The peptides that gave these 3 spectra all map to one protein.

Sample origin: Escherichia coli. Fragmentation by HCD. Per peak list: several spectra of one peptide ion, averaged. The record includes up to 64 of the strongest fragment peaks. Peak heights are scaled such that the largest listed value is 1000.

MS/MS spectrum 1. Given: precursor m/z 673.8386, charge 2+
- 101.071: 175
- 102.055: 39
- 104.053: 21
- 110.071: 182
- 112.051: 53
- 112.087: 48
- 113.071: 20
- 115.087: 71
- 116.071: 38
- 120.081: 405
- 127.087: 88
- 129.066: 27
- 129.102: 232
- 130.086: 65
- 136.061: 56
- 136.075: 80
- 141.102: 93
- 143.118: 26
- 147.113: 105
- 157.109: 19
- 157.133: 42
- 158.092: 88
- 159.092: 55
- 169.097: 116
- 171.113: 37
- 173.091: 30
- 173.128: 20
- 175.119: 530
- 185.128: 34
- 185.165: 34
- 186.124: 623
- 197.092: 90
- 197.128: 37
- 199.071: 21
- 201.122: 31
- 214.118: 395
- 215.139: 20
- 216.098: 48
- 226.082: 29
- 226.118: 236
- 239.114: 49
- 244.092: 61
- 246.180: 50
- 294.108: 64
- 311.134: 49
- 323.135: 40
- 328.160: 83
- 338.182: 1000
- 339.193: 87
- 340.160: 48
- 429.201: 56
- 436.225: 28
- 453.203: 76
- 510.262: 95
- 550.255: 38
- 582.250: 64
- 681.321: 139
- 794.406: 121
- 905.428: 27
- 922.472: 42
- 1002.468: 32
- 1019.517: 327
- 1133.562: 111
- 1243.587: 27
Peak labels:
175.119  y1
338.182  y2
453.203  y3
582.250  y4
681.321  y5
794.406  y6
922.472  y7
1019.517  y8
510.262  y8++
1133.562  y9
214.118  b2
328.160  b3
157.109  y1-H2O
158.092  y1-NH3
905.428  y7-NH3
197.092  b2-NH3
311.134  b3-NH3
186.124  a2
226.118  PQ internal
340.160  NPQ internal
101.071  Imm-Q
102.055  Imm-E
112.087  Imm-R-NH3
136.075  Imm-Y
Interpretation: NVNPQIVEN(deam)YR, 99%

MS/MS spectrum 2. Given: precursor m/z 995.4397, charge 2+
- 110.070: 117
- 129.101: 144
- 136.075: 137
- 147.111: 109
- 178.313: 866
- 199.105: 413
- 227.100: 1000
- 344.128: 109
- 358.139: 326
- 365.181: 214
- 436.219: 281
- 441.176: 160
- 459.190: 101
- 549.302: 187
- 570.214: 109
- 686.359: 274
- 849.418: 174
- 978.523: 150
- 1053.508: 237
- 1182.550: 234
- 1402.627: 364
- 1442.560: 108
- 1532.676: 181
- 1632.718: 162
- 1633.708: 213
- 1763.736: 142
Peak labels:
147.111  y1
365.181  y3
436.219  y4
549.302  y5
686.359  y6
849.418  y7
1053.508  y9
1182.550  y10
1402.627  y12
1632.718  y14
227.100  b2
358.139  b3
459.190  b4
129.101  y1-H2O
441.176  b4-H2O
570.214  b5-H2O
199.105  a2
110.070  Imm-H
136.075  Imm-Y
1633.708  y14 iso1
Interpretation: PEMTEGYEGFYHLASMK, 99%

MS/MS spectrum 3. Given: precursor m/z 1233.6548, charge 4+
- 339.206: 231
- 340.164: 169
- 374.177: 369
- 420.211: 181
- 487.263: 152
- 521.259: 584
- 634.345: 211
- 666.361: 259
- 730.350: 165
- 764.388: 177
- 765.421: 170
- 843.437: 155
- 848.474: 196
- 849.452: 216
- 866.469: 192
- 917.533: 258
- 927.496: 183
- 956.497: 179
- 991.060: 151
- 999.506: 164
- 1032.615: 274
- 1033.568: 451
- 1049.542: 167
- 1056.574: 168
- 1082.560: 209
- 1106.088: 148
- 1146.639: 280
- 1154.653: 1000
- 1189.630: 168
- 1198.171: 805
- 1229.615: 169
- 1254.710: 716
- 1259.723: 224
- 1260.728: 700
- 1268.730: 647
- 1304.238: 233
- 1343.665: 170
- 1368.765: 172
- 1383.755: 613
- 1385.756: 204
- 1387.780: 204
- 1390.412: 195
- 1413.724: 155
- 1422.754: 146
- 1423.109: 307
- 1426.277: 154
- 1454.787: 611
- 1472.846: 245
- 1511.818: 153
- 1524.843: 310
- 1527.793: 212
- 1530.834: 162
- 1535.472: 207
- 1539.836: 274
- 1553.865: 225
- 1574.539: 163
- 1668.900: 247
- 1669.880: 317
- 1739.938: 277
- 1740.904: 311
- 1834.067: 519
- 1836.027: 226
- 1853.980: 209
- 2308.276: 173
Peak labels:
420.211  y4
521.259  y5
634.345  y6
848.474  y8
1033.568  y10
1146.639  y11
1259.723  y12
1387.780  y13
1524.843  y14
1834.067  y17
917.533  y17++
991.060  y18++
1056.574  y19++
2308.276  y21
1154.653  y21++
1198.171  y22++
1254.710  y23++
1304.238  y24++
1368.765  y25++
1426.277  y26++
1454.787  y27++
1539.836  y29++
1422.754  y40+++
1535.472  y43+++
666.361  b6
765.421  b7
1669.880  b15
1740.904  b16
1853.980  b17
927.496  b17++
1189.630  y22-NH3++
1530.834  y29-H2O++
339.206  PQI internal
340.164  NPQ internal
1423.109  y40+++ iso1
Interpretation: NVNPQIVENYRGGDIALGIGDEVLSPVMFPVLHQLLGQTLITTDGK, 99%

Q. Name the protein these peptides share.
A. Peptidase T (pepT, P29745).

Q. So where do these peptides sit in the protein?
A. NVNPQIVENYR (89-99), NVNPQIVENYRGGDIALGIGDEVLSPVMFPVLHQLLGQTLITTDGK (89-134), PEMTEGYEGFYHLASMK (251-267).

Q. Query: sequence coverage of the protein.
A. 63 of 408 residues (15%).